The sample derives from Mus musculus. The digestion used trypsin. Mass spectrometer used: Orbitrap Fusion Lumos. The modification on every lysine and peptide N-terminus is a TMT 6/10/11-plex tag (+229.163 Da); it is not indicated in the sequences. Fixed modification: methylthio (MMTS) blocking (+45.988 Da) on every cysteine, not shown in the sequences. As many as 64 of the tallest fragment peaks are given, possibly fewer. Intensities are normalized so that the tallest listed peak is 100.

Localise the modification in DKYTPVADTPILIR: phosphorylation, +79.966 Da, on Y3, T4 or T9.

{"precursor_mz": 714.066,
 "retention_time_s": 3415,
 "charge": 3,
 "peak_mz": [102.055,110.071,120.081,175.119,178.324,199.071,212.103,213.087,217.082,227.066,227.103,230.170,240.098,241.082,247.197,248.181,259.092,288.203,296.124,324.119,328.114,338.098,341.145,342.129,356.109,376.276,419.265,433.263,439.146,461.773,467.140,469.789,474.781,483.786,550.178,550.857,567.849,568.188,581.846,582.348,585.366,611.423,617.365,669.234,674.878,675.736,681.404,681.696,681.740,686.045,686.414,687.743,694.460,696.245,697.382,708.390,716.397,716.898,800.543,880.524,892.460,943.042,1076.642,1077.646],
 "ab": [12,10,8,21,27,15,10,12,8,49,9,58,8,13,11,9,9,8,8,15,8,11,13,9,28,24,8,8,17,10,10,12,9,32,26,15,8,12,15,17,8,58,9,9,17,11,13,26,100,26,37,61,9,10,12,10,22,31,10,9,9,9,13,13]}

The evidence from b4^2 at 483.786, b6^2 at 581.846 and b8^2 at 674.878 fits T9 and not T4. Evidence: b4^2 at 483.786, b6^2 at 581.846 and b8^2 at 674.878. Fits T9. Does not fit Y3. DKYTPVADT(+79.97)PILIR, modified at T9.

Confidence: 99%
Peak assignments: 175.119 (y1); 288.203 (y2); 611.423 (y5); 433.263 (b3^2); 483.786 (b4^2); 581.846 (b6^2); 617.365 (b7^2); 674.878 (b8^2); 694.460 (y6-98); 880.524 (y8-98); 1076.642 (y10-98); 474.781 (b4-18^2); 716.397 (b9-98^2); 681.404 (prec-98^3); 708.390 (prec-17^3); 230.170 (tag ion); 582.348 (b6^2 isotope); 716.898 (b9-98^2 isotope); 1077.646 (y10-98 isotope)